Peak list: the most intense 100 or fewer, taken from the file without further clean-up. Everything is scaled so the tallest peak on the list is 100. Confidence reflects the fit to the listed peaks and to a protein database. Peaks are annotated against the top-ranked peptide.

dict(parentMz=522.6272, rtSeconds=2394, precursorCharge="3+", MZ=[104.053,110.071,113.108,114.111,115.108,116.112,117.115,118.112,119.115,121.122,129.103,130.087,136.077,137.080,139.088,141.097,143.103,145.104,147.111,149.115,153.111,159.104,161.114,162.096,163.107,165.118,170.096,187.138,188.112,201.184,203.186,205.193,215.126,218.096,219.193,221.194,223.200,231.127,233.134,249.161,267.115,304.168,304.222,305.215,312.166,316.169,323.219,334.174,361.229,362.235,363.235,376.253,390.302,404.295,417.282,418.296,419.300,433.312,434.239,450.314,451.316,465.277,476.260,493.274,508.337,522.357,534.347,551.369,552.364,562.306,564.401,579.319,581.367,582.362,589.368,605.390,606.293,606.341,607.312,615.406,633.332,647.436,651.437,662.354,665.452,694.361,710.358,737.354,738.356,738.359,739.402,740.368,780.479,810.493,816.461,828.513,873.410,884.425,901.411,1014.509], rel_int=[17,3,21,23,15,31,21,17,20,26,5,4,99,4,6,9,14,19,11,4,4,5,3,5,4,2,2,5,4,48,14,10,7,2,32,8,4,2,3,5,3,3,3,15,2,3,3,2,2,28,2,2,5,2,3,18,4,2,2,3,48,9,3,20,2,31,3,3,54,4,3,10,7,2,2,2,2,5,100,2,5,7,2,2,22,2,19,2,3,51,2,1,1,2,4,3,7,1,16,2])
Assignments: y1 +K[iTRAQ8plex] = 451.316, y2 +T = 552.364, y3 +L = 665.452, y4 +Y = 828.513, b1 +[iTRAQ8plex]-G = 362.235, b2 +M = 493.274, b3 +N = 607.312, b4 +M = 738.359, b5 +Y = 901.411, b6 +L = 1014.509, y2-H2O = 534.347, y3-H2O = 647.436, y4-H2O = 810.493, a2 = 465.277, a3 = 579.319, a4 = 710.358, immonium M = 104.053, immonium Y = 136.077, tag ion = 305.215, reporter ion = 113.108, reporter ion = 114.111, reporter ion = 115.108, reporter ion = 116.112, reporter ion = 117.115, reporter ion = 118.112, reporter ion = 119.115, reporter ion = 121.122, immonium Y M+1 = 137.080, b1 M+1 = 363.235
Likeliest peptide: [iTRAQ8plex]-GMNMYLTK[iTRAQ8plex], probability 99%
Modified residues: an iTRAQ 8-plex tag on the N-terminus and an iTRAQ 8-plex tag on K8 | Elemental formula: C55[13C]14H116N16[15N]2O18S2 | Precursor error: +2.0 ppm | Intensity explained: 64% | Observed mass: 1564.860 Da

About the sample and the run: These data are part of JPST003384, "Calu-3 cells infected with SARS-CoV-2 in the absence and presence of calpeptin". Source organism: Homo sapiens. Recorded for this sample: strain: Calu-3; material: cells. The proteins had been digested by trypsin. The instrument in this experiment was TripleTOF 5600.